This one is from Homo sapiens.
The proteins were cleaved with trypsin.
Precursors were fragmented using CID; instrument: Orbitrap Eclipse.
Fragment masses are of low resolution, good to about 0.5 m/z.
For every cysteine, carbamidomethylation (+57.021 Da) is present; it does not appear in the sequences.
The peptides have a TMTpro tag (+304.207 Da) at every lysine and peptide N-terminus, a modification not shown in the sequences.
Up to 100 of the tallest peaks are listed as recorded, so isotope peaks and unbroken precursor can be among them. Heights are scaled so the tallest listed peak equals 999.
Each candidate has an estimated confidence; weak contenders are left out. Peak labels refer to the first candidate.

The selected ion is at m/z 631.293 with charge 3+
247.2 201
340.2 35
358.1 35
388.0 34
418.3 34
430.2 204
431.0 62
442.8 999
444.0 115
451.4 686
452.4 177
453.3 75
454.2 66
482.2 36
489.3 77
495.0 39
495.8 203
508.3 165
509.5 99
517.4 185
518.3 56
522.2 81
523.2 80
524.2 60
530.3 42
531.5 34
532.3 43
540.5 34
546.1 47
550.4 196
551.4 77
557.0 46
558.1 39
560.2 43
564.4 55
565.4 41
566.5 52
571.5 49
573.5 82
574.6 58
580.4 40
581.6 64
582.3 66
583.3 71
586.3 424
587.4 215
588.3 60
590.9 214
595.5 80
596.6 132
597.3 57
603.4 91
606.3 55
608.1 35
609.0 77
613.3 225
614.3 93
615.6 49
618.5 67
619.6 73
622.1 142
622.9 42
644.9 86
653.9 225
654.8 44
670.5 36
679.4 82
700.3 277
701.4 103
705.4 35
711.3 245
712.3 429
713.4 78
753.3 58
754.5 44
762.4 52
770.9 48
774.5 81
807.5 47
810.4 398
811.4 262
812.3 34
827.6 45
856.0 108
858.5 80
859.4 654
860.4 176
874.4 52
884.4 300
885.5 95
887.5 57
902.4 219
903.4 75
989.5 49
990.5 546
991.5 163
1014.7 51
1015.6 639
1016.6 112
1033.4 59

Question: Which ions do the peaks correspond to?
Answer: [(489.3, "y4"), (586.3, "y5"), (700.3, "y6"), (902.4, "y7"), (451.4, "y7^2"), (1033.4, "y8"), (517.4, "y8^2"), (590.9, "y9^2"), (583.3, "b2"), (712.3, "b3"), (859.4, "b4"), (990.5, "b5"), (653.9, "b7^2"), (856.0, "b11^2"), (644.9, "b7-H2O^2"), (587.4, "y5 13C"), (701.4, "y6 13C"), (713.4, "b3 13C"), (860.4, "b4 13C"), (903.4, "y7 13C"), (991.5, "b5 13C")]

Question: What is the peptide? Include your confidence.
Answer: DYEFMW(ox)NPHLGY (98%)

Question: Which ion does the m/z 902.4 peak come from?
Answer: Peak at m/z 902.4, assigned y7: the last 7 residues (WNPHLGY), charge 1+.